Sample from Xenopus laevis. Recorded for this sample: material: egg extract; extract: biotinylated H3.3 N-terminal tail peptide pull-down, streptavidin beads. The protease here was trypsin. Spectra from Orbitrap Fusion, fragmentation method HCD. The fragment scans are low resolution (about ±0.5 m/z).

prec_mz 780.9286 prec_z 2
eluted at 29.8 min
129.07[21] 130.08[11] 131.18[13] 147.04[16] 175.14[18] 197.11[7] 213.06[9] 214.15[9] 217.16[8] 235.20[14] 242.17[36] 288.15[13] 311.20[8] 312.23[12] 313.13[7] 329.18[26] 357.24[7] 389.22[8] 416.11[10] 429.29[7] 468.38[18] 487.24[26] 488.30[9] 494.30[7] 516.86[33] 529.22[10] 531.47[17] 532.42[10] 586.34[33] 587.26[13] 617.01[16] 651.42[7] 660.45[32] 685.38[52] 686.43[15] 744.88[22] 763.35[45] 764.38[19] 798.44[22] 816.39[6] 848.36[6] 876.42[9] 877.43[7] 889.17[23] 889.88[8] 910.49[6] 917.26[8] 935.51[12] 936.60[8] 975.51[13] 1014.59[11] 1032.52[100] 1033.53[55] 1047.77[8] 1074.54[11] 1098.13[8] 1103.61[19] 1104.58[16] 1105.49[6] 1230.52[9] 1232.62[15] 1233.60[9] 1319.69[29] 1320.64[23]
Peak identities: y1 175.14 | y5 487.24 | y6 586.34 | y7 685.38 | y8 798.44 | y9 935.51 | y9(2+) 468.38 | y10 1032.52 | y10(2+) 516.86 | y11 1103.61 | y13 1319.69 | y13(2+) 660.45 | b2 242.17 | b5 529.22 | b7 763.35 | b8 876.42 | b9 975.51 | b10 1074.54 | y10-18 1014.59 | y13-18(2+) 651.42 | a8 848.36 | b3-18 or y3-18 311.20 | b3-17 or y3-17 312.23 | y3 or b3 329.18 | y12(2+) or b12(2+) 617.01 | y12 or b12 1232.62 | y5 M+1 488.30 | y6 M+1 587.26 | y7 M+1 686.43 | b7 M+1 764.38 | y9 M+1 936.60 | y10 M+1 1033.53 | y11 M+1 1104.58 | y13 M+1 1320.64
Top hit: LQSEAPHIVVGTPGR
Certainty: high
Lower-ranked matches: n/a
Molecular formula: C68H113N21O21
Neutral mass: 1559.843 Da
Order taken from the database: L1-Q2, S3-E4, G11-G14